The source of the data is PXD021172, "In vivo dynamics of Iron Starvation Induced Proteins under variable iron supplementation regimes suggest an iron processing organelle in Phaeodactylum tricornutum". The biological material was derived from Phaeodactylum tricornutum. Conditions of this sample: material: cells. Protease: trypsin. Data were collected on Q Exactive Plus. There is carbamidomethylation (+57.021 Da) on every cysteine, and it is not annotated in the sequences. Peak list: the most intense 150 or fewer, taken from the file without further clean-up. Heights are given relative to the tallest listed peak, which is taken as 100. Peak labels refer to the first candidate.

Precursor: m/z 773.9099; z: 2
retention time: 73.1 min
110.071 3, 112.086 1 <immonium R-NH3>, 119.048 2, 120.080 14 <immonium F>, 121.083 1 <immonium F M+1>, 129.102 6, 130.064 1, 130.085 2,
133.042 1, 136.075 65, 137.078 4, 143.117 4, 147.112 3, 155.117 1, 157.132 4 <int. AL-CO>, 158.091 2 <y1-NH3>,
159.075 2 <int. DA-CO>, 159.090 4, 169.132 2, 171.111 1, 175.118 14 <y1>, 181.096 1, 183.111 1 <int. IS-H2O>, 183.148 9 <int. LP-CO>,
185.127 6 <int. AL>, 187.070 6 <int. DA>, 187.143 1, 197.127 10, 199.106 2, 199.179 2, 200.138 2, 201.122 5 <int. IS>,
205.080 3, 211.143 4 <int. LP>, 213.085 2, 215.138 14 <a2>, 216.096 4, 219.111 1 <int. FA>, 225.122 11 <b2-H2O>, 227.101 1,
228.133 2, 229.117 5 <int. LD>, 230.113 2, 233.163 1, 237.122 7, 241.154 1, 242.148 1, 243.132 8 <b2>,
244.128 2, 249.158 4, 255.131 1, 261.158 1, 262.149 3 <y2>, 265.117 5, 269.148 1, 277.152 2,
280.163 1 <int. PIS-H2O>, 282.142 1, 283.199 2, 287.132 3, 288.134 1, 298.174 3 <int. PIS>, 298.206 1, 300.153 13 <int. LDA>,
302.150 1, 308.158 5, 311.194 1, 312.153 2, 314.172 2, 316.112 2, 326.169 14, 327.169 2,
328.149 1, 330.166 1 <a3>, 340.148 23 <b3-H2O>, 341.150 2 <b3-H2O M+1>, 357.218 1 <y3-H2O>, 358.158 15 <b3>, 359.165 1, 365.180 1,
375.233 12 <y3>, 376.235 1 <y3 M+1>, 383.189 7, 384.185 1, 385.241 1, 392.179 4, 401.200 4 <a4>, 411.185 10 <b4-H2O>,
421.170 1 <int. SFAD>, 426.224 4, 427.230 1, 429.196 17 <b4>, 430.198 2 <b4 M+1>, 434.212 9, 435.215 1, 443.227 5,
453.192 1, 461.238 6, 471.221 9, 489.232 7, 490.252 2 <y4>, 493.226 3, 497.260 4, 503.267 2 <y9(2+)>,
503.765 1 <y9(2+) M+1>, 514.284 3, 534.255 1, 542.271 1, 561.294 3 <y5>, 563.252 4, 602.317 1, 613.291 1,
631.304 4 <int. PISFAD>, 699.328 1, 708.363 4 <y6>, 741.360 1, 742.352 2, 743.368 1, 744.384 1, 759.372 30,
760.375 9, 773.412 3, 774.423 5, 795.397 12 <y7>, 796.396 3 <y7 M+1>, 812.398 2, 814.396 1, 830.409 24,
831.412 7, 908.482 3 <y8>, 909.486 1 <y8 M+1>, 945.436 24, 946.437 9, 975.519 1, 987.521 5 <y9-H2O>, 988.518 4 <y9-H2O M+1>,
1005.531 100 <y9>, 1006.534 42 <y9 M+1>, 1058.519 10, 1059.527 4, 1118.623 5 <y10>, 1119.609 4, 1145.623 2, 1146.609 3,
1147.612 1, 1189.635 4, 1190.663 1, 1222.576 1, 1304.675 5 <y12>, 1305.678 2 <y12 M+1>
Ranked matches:
1. ELDALPISFADISR - 0.99
Modifications: none | Elemental formula: C69H111N17O23 | Bonds covered: 12 of 13 | Taxon: Phaeodactylum tricornutum | Observed mass: 1545.805 Da | Order taken from the database: E1-L2